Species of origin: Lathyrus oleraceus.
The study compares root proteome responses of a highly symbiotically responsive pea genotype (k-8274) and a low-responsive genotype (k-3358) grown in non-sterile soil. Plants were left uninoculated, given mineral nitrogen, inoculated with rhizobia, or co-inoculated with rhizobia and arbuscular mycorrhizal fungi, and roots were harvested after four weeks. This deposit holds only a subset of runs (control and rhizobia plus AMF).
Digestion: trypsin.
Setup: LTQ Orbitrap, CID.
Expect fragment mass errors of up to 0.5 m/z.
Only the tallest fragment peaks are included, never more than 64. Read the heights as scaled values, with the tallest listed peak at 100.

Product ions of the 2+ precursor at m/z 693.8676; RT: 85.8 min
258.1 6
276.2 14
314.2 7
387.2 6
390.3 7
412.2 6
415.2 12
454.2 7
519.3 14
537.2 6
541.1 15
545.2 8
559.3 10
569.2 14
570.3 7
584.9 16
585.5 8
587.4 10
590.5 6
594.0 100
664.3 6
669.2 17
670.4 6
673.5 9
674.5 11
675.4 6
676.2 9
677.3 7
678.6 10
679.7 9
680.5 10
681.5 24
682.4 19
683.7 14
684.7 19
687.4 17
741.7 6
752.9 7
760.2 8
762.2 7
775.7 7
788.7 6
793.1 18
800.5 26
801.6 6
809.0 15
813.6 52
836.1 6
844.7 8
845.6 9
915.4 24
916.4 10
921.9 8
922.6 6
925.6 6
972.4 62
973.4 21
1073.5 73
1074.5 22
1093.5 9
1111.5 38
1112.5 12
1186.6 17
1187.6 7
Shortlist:
1. SIITGDLPAGWEK	confident
PTMs: none
Formula: C63H99N15O20
Theoretical neutral mass: 1385.7191 Da
Precursor error: +1.1 ppm
Intensity explained: 58%
Organism: Pisum sativum
Order not shown by the fragments: S1-I2, P8-A9, E12-K13
Matched peaks: 258.1 y2-H2O | 276.2 y2 | 314.2 b3 | 387.2 a4 | 415.2 b4 | 454.2 b5-H2O | 519.3 y4 | 537.2 y10^2+ | 559.3 a6 | 587.4 b6 | 594.0 y11^2+ | 684.7 precursor-H2O^2+ | 687.4 y6 | 800.5 y7 | 801.6 y7 isotope | 915.4 y8 | 916.4 y8 isotope | 925.6 b10 | 972.4 y9 | 973.4 y9 isotope | 1073.5 y10 | 1074.5 y10 isotope | 1093.5 b11-H2O | 1111.5 b11 | 1112.5 b11 isotope | 1186.6 y11 | 1187.6 y11 isotope